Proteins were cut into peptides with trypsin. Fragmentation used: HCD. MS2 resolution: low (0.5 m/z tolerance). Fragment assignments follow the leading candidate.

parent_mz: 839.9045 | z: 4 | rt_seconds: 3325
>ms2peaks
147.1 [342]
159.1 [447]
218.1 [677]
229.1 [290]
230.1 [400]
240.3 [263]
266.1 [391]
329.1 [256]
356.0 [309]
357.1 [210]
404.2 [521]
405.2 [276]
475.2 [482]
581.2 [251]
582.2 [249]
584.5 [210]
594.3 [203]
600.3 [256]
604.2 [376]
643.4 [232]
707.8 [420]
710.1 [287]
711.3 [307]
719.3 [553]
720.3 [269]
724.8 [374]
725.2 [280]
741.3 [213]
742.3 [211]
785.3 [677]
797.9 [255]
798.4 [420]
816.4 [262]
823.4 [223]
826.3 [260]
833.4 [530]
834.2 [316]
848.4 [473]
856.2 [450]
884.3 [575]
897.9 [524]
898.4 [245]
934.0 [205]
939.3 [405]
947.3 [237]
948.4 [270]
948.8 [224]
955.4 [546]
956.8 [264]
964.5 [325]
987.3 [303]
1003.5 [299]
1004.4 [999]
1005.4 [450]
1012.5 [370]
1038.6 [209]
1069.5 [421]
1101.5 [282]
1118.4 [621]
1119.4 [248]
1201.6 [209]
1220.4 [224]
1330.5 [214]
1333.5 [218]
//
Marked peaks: 147.1: y1; 218.1: y2; 404.2: y3; 475.2: y4; 604.2: y5; 719.3: y6; 833.4: y7; 947.3: y8; 1004.4: y9; 1118.4: y10; 1333.5: y12; 356.0: b3; 785.3: b7; 884.3: b8; 955.4: b9; 797.9: b14(2+); 848.4: b15(2+); 897.9: b16(2+); 948.4: b17(2+); 1012.5: b18(2+); 1069.5: b19(2+); 816.4: y7-NH3; 1101.5: y10-NH3; 1003.5: b18-H2O(2+); 229.1: a2; 1201.6: b11 or y21(2+); 159.1: imm. W; 720.3: y6+i; 834.2: y7+i; 1005.4: y9+i; 1119.4: y10+i
Suggested sequence: C(pyrocam)LVEKGDVAFVKHQTVTQNTNGNNDEAWAK, favoured
Measured neutral mass: 3355.589 Da